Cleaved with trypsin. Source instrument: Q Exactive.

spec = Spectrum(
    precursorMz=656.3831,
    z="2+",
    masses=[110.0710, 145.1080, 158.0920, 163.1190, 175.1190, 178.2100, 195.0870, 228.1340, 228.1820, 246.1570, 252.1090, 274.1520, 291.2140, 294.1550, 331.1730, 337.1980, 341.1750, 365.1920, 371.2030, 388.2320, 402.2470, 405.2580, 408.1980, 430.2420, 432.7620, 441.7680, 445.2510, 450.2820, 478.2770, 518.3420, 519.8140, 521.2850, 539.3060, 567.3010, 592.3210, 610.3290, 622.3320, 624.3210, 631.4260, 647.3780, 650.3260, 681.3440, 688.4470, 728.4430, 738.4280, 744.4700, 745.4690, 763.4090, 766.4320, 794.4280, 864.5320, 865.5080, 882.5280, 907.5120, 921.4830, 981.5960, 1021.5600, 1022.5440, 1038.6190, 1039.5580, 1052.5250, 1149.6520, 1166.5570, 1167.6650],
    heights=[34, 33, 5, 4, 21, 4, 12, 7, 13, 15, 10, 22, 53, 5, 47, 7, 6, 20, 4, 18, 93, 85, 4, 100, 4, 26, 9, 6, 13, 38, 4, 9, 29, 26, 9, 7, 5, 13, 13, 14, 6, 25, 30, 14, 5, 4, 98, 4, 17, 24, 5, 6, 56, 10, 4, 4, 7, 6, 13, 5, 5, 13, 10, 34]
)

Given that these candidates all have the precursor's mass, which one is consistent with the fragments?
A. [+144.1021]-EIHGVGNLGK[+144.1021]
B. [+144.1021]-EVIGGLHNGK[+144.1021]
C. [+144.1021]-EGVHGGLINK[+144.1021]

C fits best.

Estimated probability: 0.99
Explained peaks: {"y1": 291.21, "y2": 405.26, "y3": 518.34, "y4": 631.43, "y5": 688.45, "y6": 745.47, "y7": 882.53, "y7 2+": 441.77, "y8": 981.60, "y9": 1038.62, "y9 2+": 519.81, "b1": 274.15, "b2": 331.17, "b3": 430.24, "b4": 567.30, "b5": 624.32, "b6": 681.34, "b6 2+": 341.18, "b7": 794.43, "b8": 907.51, "b9": 1021.56, "y2-NH3": 388.23, "y6-NH3": 728.44, "y7-NH3": 865.51, "b8-H2O 2+": 445.25, "a1": 246.16, "a3": 402.25, "a4": 539.31, "a7": 766.43, "p-H2O 2+": 647.38, "HG internal": 195.09, "IN internal": 228.13, "HGG internal": 252.11, "GVH internal": 294.16, "HGGL internal": 365.19, "imm H": 110.07, "cleaved tag": 145.11}